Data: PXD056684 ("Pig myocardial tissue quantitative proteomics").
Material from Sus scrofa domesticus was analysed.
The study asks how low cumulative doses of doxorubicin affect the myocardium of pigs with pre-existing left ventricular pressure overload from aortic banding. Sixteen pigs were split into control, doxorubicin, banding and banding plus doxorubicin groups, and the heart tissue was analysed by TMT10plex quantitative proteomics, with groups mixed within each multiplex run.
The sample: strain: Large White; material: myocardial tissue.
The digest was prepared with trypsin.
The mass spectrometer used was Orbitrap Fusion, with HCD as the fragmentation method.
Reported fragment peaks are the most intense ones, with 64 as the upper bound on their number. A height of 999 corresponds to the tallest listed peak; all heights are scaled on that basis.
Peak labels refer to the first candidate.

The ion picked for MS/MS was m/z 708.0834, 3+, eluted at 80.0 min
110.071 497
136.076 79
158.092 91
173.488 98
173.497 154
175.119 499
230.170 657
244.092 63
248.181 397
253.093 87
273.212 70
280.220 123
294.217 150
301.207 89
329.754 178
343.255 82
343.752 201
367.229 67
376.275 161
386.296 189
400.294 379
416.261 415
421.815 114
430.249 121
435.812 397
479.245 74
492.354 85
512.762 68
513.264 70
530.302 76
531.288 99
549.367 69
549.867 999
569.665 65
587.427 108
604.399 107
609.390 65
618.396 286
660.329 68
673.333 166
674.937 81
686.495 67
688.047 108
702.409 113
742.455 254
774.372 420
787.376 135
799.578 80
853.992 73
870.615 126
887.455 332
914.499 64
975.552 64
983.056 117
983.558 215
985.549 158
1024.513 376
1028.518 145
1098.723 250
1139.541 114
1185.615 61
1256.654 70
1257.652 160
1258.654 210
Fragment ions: y(1) +R 175.119, y(3) +QL 416.261, y(4) +D 531.288, y(5) +E 660.329, y(6) +N 774.372, y(7) +L 887.455, y(8) +H 1024.513, y(8)^2 512.762, y(9) +D 1139.541, b(1) +(+229.16)-K(+229.16) 587.427, b(1)^2 294.217, b(2) +V 686.495, b(2)^2 343.752, b(3) +L 799.578, b(3)^2 400.294, b(4) +A 870.615, b(4)^2 435.812, b(5)^2 +I 492.354, b(6) +D 1098.723, b(6)^2 549.867, b(7)^2 +H 618.396, b(8)^2 +L 674.937, b(11)^2 +NED 853.992, y(1)-NH3 158.092, b(7)-H2O^2 609.390, parent-NH3^3 702.409, int. NE 244.092, int. DH 253.093, imm H 110.071, intact tag 230.170, y(8)^2+i 513.264
Candidate sequences:
#1 (+229.16)-K(+229.16)VLAIDHLNEDQLR: 99%
Chemical formula: C88[13C]8H162N24[15N]2O27
Calculated monoisotopic mass: 2121.2312 Da
Precursor mass error: -1.3 ppm
Share of listed intensity explained: 63%
Backbone bonds with an ion: 12 of 13
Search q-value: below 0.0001
From protein: Troponin T, cardiac muscle (Tnnt2, H8WGD3)
Location: 226-239
Measured neutral mass: 2121.228 Da
Order taken from the database: Q12-L13
Apparently also in the isolation window: (+229.16)-AEAGDNLGALVR [z=2] - b(2) 430.249, b(5) 673.333, y(7) 742.455, b(6) 787.376, y(9) 914.499, b(9) 1028.518